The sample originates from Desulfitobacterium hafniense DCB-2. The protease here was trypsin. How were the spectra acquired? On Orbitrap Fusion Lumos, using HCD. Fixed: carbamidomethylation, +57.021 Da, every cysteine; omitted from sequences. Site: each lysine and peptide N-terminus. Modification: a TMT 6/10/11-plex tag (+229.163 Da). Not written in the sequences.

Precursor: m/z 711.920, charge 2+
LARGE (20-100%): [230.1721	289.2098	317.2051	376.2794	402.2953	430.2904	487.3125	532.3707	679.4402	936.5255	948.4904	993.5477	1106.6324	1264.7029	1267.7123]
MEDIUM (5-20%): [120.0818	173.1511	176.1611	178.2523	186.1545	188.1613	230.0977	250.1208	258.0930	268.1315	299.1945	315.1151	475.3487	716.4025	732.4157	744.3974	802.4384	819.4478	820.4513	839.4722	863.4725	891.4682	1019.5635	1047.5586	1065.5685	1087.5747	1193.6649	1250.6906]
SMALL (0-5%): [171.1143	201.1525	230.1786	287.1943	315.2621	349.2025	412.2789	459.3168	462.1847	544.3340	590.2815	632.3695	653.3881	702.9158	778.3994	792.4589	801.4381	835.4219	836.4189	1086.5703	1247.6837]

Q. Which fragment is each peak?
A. 376.2794 is y_1 | 475.3487 is y_2 | 532.3707 is y_3 | 679.4402 is y_4 | 839.4722 is y_5 | 936.5255 is y_6 | 993.5477 is y_7 | 1106.6324 is y_8 | 317.2051 is b_1 | 430.2904 is b_2 | 487.3125 is b_3 | 744.3974 is b_5 | 891.4682 is b_6 | 948.4904 is b_7 | 1047.5586 is b_8 | 412.2789 is b_2-H2O | 289.2098 is a_1 | 402.2953 is a_2 | 459.3168 is a_3 | 716.4025 is a_5 | 863.4725 is a_6 | 1019.5635 is a_8 | 702.9158 is prec-H2O++ | 171.1143 is int(LG) | 230.0977 is int(PC-CO) | 258.0930 is int(PC) | 315.1151 is int(GPC) | 462.1847 is int(GPCF) | 120.0818 is imm. F | 230.1721 is intact tag

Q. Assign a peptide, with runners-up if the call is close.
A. SLGPCFGVK (confidence 99%)